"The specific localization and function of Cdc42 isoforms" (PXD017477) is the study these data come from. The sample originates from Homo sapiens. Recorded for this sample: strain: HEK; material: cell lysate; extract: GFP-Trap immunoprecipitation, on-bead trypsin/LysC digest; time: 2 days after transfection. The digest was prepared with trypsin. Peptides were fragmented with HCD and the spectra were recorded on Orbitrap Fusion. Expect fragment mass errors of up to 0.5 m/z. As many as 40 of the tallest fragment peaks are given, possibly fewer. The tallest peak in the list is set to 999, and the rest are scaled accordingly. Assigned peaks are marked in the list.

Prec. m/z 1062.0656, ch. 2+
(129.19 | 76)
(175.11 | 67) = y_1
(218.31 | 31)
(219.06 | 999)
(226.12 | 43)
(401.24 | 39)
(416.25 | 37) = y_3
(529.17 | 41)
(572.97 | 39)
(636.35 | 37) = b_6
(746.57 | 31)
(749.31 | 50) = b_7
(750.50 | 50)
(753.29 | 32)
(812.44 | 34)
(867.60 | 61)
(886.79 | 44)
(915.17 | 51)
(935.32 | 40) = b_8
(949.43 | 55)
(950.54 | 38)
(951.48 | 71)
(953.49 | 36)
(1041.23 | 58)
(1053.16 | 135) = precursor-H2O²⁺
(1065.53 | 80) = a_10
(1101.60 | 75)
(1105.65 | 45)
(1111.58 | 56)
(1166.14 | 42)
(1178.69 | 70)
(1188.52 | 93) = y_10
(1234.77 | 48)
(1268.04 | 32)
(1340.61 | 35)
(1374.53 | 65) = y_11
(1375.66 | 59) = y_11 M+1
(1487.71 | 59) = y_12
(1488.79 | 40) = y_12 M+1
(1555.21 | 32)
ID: KGTHIVLWTGDQELELQR
P(correct): 0.90
Alternative assignments: n/a
Modifications: none
Elemental formula: C94H151N27O29
Share of listed intensity explained: 25%
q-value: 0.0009
Neutral mass: 2122.117 Da
Order not shown by the fragments: K1-V6, T9-E15, L16-Q17